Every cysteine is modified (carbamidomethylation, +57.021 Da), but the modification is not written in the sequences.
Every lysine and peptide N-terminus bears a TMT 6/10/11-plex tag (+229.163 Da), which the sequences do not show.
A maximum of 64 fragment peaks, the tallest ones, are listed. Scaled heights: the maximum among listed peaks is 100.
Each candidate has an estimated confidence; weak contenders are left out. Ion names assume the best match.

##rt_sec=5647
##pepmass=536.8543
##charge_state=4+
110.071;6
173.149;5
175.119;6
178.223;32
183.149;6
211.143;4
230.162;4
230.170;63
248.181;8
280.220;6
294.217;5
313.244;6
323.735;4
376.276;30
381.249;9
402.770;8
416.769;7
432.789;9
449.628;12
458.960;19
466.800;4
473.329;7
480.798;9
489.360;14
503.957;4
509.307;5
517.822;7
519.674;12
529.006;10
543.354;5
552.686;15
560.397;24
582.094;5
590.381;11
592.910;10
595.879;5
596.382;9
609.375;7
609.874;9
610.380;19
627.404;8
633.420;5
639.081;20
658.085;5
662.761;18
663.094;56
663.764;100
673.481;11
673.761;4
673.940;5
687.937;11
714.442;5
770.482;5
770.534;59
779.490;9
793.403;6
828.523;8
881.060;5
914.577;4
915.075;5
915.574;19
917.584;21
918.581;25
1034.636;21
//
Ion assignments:
- 376.276: y1
- 489.360: y2
- 560.397: y3
- 673.481: y4
- 770.534: y5
- 592.910: y7 2+
- 779.490: y11 2+
- 294.217: b1 2+
- 381.249: b3 2+
- 416.769: b4 2+
- 480.798: b5 2+
- 509.307: b6 2+
- 687.937: b7 2+
- 458.960: b7 3+
- 529.006: b9 3+
- 828.523: b10 2+
- 552.686: b10 3+
- 590.381: b11 3+
- 770.482: y11-H2O 2+
- 230.170: tag ion
Best hit: KSSAQGKPLALK, high, 99%
Modifications: only the fixed ones; Bonds covered: 10 of 11; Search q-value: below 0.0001

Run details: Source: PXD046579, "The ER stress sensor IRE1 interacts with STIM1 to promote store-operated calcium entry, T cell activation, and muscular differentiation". The sample originates from Mus musculus. Recorded for this sample: strain: mouse embryonic fibroblasts; material: cells; medium: 25 mM glucose medium; extract: Fe-NTA phosphopeptide enrichment; mixed genotypes: IRE1 knockout and IRE1 knockout with IRE1-HA re-expression. Digestion enzyme: trypsin. Setup: Orbitrap Fusion Lumos, HCD.